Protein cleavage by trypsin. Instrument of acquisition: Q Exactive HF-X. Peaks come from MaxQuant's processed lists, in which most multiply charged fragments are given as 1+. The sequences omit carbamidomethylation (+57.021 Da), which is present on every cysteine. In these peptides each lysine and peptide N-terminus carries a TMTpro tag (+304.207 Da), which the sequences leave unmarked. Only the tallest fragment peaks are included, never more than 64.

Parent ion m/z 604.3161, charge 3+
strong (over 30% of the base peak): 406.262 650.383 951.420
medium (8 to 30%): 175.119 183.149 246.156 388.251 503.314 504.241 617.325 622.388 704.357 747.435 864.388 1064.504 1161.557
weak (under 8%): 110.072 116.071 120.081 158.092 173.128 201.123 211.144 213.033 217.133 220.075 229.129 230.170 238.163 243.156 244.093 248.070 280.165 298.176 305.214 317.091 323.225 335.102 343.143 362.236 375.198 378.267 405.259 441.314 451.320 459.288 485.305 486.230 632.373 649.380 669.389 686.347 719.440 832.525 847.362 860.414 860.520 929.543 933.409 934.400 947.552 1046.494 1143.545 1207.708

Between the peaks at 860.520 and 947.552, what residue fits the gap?
Observed difference: 87.032. Matching residue: serine (S). Residue mass: 87.032.

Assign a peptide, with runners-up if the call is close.
* TPFPLSCSLEEAR [near certain, 99%]

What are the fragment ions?
120.081 imm. F, 158.092 y(1)-17, 173.128 internal LS-28, 175.119 y(1), 183.149 internal PL-28, 201.123 internal LS, 211.144 internal PL, 220.075 internal SC-28, 229.129 y(2)-17, 246.156 y(2), 248.070 internal SC, 280.165 internal PLS-18, 298.176 internal PLS, 305.214 whole tag, 317.091 internal SCS-18, 335.102 internal SCS, 375.198 y(3), 378.267 a(1), 406.262 b(1), 485.305 b(2)-18, 486.230 y(4)-18, 503.314 b(2), 504.241 y(4), 617.325 y(5), 622.388 a(3), 632.373 b(3)-18, 650.383 b(3), 686.347 y(6)-18, 704.357 y(6), 719.440 a(4), 747.435 b(4), 832.525 a(5), 847.362 y(7)-17, 860.520 b(5), 864.388 y(7), 929.543 b(6)-18, 933.409 y(8)-18, 934.400 y(8)-17, 947.552 b(6), 951.420 y(8), 1046.494 y(9)-18, 1064.504 y(9), 1143.545 y(10)-18, 1161.557 y(10)

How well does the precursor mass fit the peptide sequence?
m/z (calc) = 604.3158; error = +0.5 ppm.

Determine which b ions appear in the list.
b1, b2, b3, b4, b5 and b6.

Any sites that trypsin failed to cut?
No missed cleavages.

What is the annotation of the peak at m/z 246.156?
Identity of m/z 246.156: y(2) - the last 2 residues (AR), charge 1+.